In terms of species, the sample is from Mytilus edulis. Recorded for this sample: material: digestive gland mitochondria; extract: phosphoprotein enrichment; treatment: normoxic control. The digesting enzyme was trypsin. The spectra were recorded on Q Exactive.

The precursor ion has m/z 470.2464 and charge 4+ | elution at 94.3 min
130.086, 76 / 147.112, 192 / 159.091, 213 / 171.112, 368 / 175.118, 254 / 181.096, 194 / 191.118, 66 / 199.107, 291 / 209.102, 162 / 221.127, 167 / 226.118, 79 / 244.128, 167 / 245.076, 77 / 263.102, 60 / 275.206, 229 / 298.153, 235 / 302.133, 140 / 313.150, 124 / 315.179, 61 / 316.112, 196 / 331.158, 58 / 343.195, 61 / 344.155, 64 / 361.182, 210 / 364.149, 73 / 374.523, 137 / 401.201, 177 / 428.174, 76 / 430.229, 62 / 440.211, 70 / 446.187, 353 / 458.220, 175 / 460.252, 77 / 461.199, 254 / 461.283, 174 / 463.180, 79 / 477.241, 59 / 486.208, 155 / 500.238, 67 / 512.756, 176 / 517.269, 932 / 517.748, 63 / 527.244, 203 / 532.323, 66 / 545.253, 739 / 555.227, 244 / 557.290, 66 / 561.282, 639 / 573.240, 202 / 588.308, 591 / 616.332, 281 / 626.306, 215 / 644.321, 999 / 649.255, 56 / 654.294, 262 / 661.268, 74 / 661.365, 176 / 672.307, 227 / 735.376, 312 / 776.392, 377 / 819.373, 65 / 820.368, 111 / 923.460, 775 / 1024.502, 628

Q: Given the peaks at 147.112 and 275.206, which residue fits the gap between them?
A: Difference 128.094, in line with lysine (K) (residue mass 128.095).

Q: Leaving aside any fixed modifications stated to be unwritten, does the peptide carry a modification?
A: No modifications to list.

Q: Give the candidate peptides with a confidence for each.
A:
1. DKSDVVIPTFDEAWKK: 0.99

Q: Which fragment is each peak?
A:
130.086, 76 [y1-17] / 147.112, 192 [y1] / 159.091, 213 [imm W] / 171.112, 368 [int. PT-28] / 175.118, 254 [unassigned] / 181.096, 194 [int. PT-18] / 191.118, 66 [unassigned] / 199.107, 291 [int. PT] / 209.102, 162 [unassigned] / 221.127, 167 [y5^3] / 226.118, 79 [b2-18] / 244.128, 167 [b2] / 245.076, 77 [int. DE] / 263.102, 60 [int. FD] / 275.206, 229 [y2] / 298.153, 235 [unassigned] / 302.133, 140 [int. SDV] / 313.150, 124 [b3-18] / 315.179, 61 [int. WK] / 316.112, 196 [int. DEA] / 331.158, 58 [b3] / 343.195, 61 [unassigned] / 344.155, 64 [unassigned] / 361.182, 210 [unassigned] / 364.149, 73 [int. TFD] / 374.523, 137 [y9^3] / 401.201, 177 [int. SDVV] / 428.174, 76 [b4-18] / 430.229, 62 [int. KSDV] / 440.211, 70 [unassigned] / 446.187, 353 [b4] / 458.220, 175 [unassigned] / 460.252, 77 [unassigned] / 461.199, 254 [int. PTFD] / 461.283, 174 [y3] / 463.180, 79 [int. FDEA] / 477.241, 59 [unassigned] / 486.208, 155 [unassigned] / 500.238, 67 [unassigned] / 512.756, 176 [y8^2] / 517.269, 932 [unassigned] / 517.748, 63 [unassigned] / 527.244, 203 [b5-18] / 532.323, 66 [y4] / 545.253, 739 [b5] / 555.227, 244 [unassigned] / 557.290, 66 [unassigned] / 561.282, 639 [y9^2] / 573.240, 202 [unassigned] / 588.308, 591 [y15^3] / 616.332, 281 [unassigned] / 626.306, 215 [b6-18] / 644.321, 999 [b6] / 649.255, 56 [unassigned] / 654.294, 262 [unassigned] / 661.268, 74 [unassigned] / 661.365, 176 [y5] / 672.307, 227 [unassigned] / 735.376, 312 [unassigned] / 776.392, 377 [y6] / 819.373, 65 [unassigned] / 820.368, 111 [unassigned] / 923.460, 775 [y7] / 1024.502, 628 [y8]

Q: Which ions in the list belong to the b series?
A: b2, b3, b4, b5 and b6.

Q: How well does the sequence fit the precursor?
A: Computed m/z 470.2465, giving -0.3 ppm error.